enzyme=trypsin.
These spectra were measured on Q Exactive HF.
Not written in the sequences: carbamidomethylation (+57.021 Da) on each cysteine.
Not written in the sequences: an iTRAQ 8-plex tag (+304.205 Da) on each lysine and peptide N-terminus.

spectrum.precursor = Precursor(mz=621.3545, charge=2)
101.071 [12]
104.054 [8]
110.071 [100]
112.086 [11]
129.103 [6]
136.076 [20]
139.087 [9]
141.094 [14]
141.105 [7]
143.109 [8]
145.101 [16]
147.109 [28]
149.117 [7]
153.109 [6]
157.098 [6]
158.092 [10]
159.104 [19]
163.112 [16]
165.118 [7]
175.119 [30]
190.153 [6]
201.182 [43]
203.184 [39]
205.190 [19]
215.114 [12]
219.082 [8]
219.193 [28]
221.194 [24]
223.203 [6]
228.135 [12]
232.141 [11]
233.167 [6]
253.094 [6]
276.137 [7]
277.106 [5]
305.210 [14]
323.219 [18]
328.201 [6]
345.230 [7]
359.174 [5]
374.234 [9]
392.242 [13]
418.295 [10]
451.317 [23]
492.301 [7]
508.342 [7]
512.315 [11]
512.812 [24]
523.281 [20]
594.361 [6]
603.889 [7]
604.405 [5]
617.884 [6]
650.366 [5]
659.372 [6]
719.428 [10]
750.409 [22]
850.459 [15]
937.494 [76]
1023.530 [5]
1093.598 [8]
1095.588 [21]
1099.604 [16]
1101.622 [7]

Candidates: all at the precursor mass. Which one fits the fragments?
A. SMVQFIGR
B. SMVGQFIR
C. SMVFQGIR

A
Matches (b and y ions) = 9 for A, 5 for B and 6 for C.

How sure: near certain
Explained peaks: y1 (175.119) | y2 (232.141) | y3 (345.230) | y4 (492.301) | y6 (719.428) | y7 (850.459) | b1 (392.242) | b2 (523.281) | b4 (750.409) | y1-NH3 (158.092) | y2-NH3 (215.114) | y3-NH3 (328.201) | a3 (594.361) | imm(Q) (101.071) | imm(M) (104.054) | imm(R-NH3) (112.086) | intact tag (305.210)